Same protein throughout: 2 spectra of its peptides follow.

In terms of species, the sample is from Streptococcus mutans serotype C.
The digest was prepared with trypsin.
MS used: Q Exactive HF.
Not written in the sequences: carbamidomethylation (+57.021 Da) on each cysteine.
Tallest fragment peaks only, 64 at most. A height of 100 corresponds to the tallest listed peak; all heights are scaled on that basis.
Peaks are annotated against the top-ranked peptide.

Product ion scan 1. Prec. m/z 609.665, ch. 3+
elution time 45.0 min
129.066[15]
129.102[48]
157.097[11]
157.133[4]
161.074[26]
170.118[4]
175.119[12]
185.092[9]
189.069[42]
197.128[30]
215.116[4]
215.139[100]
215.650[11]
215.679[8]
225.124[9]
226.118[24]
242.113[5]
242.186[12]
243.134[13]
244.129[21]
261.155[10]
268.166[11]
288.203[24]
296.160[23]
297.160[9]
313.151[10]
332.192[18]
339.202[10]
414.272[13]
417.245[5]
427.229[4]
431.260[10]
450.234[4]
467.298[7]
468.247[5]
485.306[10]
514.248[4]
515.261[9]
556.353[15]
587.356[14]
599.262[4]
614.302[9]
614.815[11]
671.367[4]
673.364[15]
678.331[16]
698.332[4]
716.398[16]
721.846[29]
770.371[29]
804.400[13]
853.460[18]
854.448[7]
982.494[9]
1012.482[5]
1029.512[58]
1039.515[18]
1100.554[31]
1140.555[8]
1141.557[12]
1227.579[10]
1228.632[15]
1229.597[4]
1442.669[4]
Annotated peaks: y2 261.16 | y3 332.19 | y4 431.26 | y6 673.36 | y7 804.40 | y9 1029.51 | y9++ 515.26 | y10 1100.55 | y11 1228.63 | y12++ 671.37 | b2 243.13 | y1-H2O 129.10 | y2-NH3 244.13 | y9-NH3 1012.48 | b2-H2O 225.12 | b3-H2O 296.16 | b5-H2O 468.25 | a2 215.14 | internal-ATLK 414.27 | internal-PQMNQ 599.26 | internal-PQMNQV 698.33
Top candidate: EIAATLKAPQMNQVANK
Certainty: 0.99
Probably co-isolated: GMVPSGASTGEHEAVELR (3+), giving y1 175.12 | b2 189.07 | y2 288.20 | y3 417.25 | y8 982.49 | y9 1039.52 | y10 1140.56

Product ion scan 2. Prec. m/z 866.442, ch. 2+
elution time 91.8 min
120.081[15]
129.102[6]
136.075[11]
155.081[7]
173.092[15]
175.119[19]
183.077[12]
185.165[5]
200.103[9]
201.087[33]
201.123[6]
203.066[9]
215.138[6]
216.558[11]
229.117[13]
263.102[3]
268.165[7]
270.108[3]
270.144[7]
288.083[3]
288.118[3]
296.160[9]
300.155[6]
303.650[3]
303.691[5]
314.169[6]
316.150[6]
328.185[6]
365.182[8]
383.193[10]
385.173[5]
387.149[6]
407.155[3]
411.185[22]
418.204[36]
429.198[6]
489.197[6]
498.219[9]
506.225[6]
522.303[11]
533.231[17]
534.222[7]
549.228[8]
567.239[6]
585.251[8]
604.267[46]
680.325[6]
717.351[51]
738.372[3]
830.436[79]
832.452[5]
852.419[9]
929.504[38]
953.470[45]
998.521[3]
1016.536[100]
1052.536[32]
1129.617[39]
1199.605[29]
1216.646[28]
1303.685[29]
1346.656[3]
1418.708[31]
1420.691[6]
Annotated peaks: y1 175.12 | y3 418.20 | y4 533.23 | y5 604.27 | y6 717.35 | y7 830.44 | y8 929.50 | y9 1016.54 | y10 1129.62 | y11 1216.65 | y12 1303.69 | y13 1418.71 | b2 201.09 | b3 314.17 | b4 429.20 | y9-H2O 998.52 | b2-H2O 183.08 | b3-H2O 296.16 | b4-H2O 411.19 | b5-H2O 498.22 | b6-H2O 585.25 | a2 173.09 | internal-SL 201.12 | internal-DS 203.07 | internal-LD 229.12 | internal-ALD 300.16 | internal-LDS 316.15
Top candidate: EALDSSLSVIIADNER
Certainty: 0.99

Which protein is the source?
Alanine--tRNA ligase (alaS, A0AAX1K557).

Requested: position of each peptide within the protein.
EALDSSLSVIIADNER (466-481), EIAATLKAPQMNQVANK (719-735).

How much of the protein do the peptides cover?
They account for 33 of the protein's 872 residues (4%).